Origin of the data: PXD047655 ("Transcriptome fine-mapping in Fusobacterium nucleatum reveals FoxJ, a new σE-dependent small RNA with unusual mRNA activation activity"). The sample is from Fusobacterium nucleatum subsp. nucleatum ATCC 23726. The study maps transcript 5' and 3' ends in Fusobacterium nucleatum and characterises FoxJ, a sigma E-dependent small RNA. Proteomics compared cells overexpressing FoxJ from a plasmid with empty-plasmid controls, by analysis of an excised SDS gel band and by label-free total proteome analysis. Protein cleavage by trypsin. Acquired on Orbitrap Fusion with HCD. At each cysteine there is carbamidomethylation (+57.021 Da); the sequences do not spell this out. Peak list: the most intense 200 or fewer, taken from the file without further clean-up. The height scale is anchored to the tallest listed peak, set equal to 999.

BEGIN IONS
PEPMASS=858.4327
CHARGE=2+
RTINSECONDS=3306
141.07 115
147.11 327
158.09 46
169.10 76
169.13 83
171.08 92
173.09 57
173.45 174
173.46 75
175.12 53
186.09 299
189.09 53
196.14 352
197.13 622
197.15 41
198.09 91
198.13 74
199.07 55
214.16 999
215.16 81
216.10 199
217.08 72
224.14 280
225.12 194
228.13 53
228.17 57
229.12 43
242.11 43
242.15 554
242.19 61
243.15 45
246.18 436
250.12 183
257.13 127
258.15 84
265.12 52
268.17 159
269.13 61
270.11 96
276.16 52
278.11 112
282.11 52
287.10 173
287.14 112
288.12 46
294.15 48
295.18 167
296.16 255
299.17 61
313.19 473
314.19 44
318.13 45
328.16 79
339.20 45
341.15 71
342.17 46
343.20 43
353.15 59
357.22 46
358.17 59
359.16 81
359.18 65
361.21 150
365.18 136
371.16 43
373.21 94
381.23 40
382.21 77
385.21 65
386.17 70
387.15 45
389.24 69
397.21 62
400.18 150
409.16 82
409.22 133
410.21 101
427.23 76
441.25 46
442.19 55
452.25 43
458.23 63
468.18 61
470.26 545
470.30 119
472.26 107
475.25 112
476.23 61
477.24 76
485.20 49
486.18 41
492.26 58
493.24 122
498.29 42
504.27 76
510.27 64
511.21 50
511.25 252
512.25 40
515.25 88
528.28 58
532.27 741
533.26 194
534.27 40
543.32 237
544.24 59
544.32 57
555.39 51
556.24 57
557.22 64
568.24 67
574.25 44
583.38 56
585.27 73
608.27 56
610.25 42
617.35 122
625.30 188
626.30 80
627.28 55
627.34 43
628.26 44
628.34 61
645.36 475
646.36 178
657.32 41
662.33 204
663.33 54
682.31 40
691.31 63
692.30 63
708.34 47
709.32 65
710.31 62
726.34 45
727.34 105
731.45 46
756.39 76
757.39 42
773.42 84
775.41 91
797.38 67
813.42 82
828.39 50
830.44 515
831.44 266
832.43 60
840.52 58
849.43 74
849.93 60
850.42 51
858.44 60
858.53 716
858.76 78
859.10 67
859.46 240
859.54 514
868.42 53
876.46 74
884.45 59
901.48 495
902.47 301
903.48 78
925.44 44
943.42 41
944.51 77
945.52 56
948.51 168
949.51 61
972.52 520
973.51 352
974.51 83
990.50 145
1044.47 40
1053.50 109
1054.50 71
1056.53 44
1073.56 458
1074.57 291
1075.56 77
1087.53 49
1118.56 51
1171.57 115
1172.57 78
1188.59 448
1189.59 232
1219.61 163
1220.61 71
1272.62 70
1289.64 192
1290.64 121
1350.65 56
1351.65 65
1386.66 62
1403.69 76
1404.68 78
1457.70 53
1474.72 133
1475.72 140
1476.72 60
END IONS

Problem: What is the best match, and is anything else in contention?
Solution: QLANTN[Deamidated]TAAGQIGNDVK (secure, 99%)

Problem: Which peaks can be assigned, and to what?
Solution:
| m/z | ion |
|---|---|
| 214.16 | a2 |
| 532.27 | y5 |
| 242.15 | b2 |
| 972.52 | y10 |
| 830.44 | y8 |
| 901.48 | y9 |
| 645.36 | y6 |
| 313.19 | b3 |
| 1073.56 | y11 |
| 1188.59 | y12 |
| 246.18 | y2 |
| 973.51 | y10 M+1 |
| 147.11 | y1 |
| 902.47 | y9 M+1 |
| 186.09 | internal-AN |
| 1074.57 | y11 M+1 |
| 224.14 | b2-H2O |
| 831.44 | y8 M+1 |
| 296.16 | b3-NH3 |
| 511.25 | b5-NH3 |
| 1189.59 | y12 M+1 |
| 216.10 | internal-NT |
| 225.12 | b2-NH3 |
| 1289.64 | y13 |
| 625.30 | b6-H2O |
| 287.10 | internal-GND |
| 295.18 | b3-H2O |
| 400.18 | internal-IGND |
| 361.21 | y3 |
| 1475.72 | y15 M+1 |
| 409.22 | b4-H2O |
| 1474.72 | y15 |
| 257.13 | internal-AGQ |
| 1290.64 | y13 M+1 |
| 1171.57 | y12-NH3 |
| 287.14 | internal-ANT |
| 475.25 | y4 |
| 1053.50 | b11-H2O |
| 410.21 | b4-NH3 |
| 270.11 | internal-N[Deamidated]TA-H2O |
| 198.09 | internal-NT-H2O |
| 515.25 | y5-NH3 |
| 773.42 | y7 |
| 974.51 | y10 M+2 |
| 813.42 | y8-NH3 |
| 359.16 | internal-N[Deamidated]TAA |
| 215.16 | a2 M+1 |
| 626.30 | b6-H2O M+1 |
| 328.16 | internal-AAGQ |
| 1172.57 | y12-NH3 M+1 |
| 1404.68 | y14 M+1 |
| 903.48 | y9 M+2 |
| 1075.56 | y11 M+2 |
| 427.23 | b4 |
| 756.39 | y7-NH3 |
| 1403.69 | y14 |
| 849.43 | prec-H2O^2 |
| 217.08 | internal-TN[Deamidated] |
| 1054.50 | b11-H2O M+1 |
| 386.17 | internal-GNDV |
| 797.38 | b8-H2O |
| 510.27 | b5-H2O |
| 458.23 | y4-NH3 |
| 1386.66 | y14-NH3 |
| 299.17 | internal-LAN |
| 269.13 | internal-ANT-H2O |
| 628.34 | y6-NH3 |
| 1476.72 | y15 M+2 |
| 849.93 | prec-H2O^2 M+1 |
| 884.45 | y9-NH3 |
| 528.28 | b5 |
| 228.17 | y2-H2O |
| 173.09 | internal-TA |
| 199.07 | internal-TN[Deamidated]-H2O |
| 868.42 | b9-H2O |
| 189.09 | internal-TN[Deamidated]-CO |
| 1457.70 | y15-NH3 |
| 288.12 | internal-N[Deamidated]TA |
| 158.09 | internal-AN-CO |
| 243.15 | b2 M+1 |
| 726.34 | b7-H2O |
| 318.13 | internal-TN[Deamidated]T |
| 925.44 | b10-H2O |
| 1056.53 | y11-NH3 |
| 314.19 | b3 M+1 |
| 343.20 | y3-H2O |
| 627.34 | y6-H2O |
| 757.39 | y7-NH3 M+1 |
| 512.25 | b5-NH3 M+1 |

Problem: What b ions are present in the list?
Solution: b2, b3, b4 and b5.